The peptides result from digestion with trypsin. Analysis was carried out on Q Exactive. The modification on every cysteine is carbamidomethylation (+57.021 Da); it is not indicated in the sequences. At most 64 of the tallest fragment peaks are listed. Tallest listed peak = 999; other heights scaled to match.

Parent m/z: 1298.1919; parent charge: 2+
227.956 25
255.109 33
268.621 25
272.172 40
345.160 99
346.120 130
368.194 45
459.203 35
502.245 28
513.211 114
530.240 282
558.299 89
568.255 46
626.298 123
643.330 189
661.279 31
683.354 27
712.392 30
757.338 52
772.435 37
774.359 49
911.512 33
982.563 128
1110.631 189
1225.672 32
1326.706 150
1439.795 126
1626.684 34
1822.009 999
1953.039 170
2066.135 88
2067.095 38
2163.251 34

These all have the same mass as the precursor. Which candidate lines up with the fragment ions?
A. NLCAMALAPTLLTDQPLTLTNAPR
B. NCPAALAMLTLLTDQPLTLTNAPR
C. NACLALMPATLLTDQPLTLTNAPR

Answer: C
Matched ions (b and y): 13 for A, 8 for B and 17 for C.

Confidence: confident, 99%
Annotated peaks:
272.17 y(2)
345.16 internal-ACL
346.12 b(3)
459.20 b(4)
502.25 a(5)
513.21 b(5)-NH3
530.24 b(5)
558.30 y(5)
626.30 b(6)-NH3
643.33 b(6)
757.34 b(7)-NH3
772.44 y(7)
774.36 b(7)
911.51 y(17)++
982.56 y(9)
1110.63 y(10)
1225.67 y(11)
1326.71 y(12)
1439.80 y(13)
1822.01 y(17)
1953.04 y(18)
2066.14 y(19)